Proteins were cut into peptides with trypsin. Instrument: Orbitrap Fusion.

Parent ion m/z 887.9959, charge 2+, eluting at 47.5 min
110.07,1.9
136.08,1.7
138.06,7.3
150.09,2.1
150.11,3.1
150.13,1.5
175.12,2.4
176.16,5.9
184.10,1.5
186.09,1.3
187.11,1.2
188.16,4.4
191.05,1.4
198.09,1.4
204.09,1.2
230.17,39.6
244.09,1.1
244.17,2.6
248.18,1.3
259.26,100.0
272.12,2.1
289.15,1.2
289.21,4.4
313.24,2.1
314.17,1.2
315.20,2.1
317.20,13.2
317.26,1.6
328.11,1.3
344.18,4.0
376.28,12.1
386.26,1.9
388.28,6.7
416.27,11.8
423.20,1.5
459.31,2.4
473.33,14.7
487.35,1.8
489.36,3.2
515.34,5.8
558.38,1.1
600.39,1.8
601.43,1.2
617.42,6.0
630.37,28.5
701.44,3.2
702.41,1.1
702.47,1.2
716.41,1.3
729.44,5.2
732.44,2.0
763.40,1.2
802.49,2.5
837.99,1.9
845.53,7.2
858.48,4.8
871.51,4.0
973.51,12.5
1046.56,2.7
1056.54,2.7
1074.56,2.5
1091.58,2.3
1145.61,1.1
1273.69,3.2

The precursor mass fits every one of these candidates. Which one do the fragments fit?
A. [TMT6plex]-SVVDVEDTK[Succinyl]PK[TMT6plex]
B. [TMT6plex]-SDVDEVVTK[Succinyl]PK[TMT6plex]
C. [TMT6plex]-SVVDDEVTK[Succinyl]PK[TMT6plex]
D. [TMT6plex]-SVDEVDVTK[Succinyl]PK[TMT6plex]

Candidate A. Matching b and y ions: 13 for A, 7 for B, 11 for C and 8 for D.

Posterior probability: 90%
What each peak is: y1 = 376.28; y2 = 473.33; y3 = 701.44; y4 = 802.49; y6 = 1046.56; b1 = 317.20; b2 = 416.27; b3 = 515.34; b4 = 630.37; b5 = 729.44; b6 = 858.48; b7 = 973.51; b8 = 1074.56; b8-H2O = 1056.54; a1 = 289.21; a2 = 388.28; a3 = 487.35; VVD internal = 314.17; tag ion = 230.17